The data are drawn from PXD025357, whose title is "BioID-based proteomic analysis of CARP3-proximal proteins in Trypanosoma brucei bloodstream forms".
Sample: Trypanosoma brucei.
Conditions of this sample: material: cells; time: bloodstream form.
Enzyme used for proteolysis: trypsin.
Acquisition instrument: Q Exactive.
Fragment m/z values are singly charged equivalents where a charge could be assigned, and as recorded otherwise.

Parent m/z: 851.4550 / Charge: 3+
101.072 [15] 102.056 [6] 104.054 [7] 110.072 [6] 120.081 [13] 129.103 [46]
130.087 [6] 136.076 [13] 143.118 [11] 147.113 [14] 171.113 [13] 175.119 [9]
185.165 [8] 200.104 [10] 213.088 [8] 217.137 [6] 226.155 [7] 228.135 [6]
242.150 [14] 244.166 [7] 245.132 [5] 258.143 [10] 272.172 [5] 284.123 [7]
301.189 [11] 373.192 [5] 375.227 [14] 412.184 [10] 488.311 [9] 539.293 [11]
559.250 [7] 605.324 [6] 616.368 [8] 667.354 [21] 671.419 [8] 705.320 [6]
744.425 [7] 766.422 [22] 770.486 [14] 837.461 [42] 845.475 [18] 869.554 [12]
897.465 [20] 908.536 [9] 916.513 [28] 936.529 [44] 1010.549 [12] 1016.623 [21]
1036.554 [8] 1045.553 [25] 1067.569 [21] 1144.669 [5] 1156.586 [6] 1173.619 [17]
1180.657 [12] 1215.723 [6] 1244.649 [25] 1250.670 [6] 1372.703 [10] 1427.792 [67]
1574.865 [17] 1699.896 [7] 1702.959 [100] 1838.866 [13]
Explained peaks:
m/z 101.072: Imm-Q
m/z 102.056: Imm-E
m/z 104.054: Imm-M
m/z 129.103: y1-H2O
m/z 130.087: y1-NH3
m/z 143.118: a2
m/z 147.113: y1
m/z 171.113: b2
m/z 258.143: y2-H2O
m/z 373.192: int. MLQ
m/z 375.227: y3
m/z 488.311: y4
m/z 539.293: int. PKNAQ
m/z 616.368: y5
m/z 667.354: int. PKNAQQ
m/z 744.425: y6
m/z 837.461: b8
m/z 845.475: y7
m/z 908.536: a9
m/z 916.513: y8
m/z 936.529: b9
m/z 1045.553: y9
m/z 1067.569: b10
m/z 1156.586: y10-NH3
m/z 1173.619: y10
m/z 1180.657: b11
m/z 1244.649: y11
m/z 1372.703: y12
Call: VAPKNAQQVMLQAQEATQQLVEK
ID confidence: 0.99
Modified residues: none
Elemental formula: C109H186N32O36S
Calculated monoisotopic mass: 2551.3428 Da
Error: +0.1 ppm
Bonds covered: 15 of 22
Protein match: Kinesin-like protein (Tb10.61.1750, Q388B7)
Position in protein: 291-313
Protein's organism: Trypanosoma brucei
Precursor neutral mass: 2551.343 Da
Residues the ladder does not order: V1-A2, P3-Q8, V21-E22